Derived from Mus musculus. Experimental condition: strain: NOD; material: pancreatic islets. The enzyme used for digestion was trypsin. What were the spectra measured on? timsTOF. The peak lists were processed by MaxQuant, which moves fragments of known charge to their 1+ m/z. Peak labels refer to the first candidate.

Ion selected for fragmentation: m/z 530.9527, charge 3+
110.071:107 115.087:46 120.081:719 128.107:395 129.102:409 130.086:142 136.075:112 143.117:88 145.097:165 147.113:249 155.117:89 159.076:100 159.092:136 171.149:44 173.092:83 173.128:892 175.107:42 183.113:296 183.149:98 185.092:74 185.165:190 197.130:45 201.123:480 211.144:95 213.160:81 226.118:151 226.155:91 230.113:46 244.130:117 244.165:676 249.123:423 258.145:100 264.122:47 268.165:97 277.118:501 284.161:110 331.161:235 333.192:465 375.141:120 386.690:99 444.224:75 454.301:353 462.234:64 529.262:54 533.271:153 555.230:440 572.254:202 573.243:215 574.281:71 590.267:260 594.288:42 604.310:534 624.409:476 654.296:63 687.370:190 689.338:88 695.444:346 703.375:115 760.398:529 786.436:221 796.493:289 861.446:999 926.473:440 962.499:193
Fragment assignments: 147.113: y1 +K | 689.338: y7 | 760.398: y8 +A | 462.234: y9²⁺ +Y | 703.375: y13²⁺ | 129.102: y1-H2O | 130.086: y1-NH3 | 574.281: y11-NH3²⁺ | 529.262: b11-NH3²⁺ | 136.075: Y immonium
Suggested sequence: GAGIKQIYAGDVDVGK
ID confidence: 70%